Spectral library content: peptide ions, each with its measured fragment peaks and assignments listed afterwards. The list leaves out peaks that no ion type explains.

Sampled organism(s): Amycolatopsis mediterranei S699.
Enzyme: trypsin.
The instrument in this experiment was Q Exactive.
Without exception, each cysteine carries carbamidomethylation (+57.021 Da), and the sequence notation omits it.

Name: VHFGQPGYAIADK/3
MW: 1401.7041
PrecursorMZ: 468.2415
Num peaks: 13
110.0712 25 imm(H)
120.0809 35 imm(F)
129.1023 70 y(1)-H2O
136.0757 100 imm(Y)
147.1126 33 y(1)
237.1348 45 b(2)
262.1377 22 y(2)
333.1756 83 y(3)
384.2007 22 b(3)
517.2982 46 y(5)
569.2791 45 b(5)
680.3509 35 y(6)
737.3882 25 y(7)
Confidence: 99%

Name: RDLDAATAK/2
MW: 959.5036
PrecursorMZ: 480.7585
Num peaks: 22
74.0604 50 imm(T)
84.0813 59 imm(K-NH3)
129.1022 92 y(1)-H2O
130.0863 52 y(1)-NH3
147.1126 100 y(1)
200.1402 8 y(2)-H2O
218.1501 59 y(2)
272.1337 6 b(2)
319.1967 19 y(3)
363.1825 10 b(7)-H2O(2+)
461.2708 24 y(5)
471.7522 24 precursor-H2O(2+)
472.2467 10 precursor-NH3(2+)
500.2441 66 b(4)
571.2827 40 b(5)
614.3212 18 a(6)
642.3192 73 b(6)
715.3681 20 a(7)
725.3530 30 b(7)-H2O
743.3645 46 b(7)
786.4105 37 a(8)
814.4034 33 b(8)
Confidence: 99%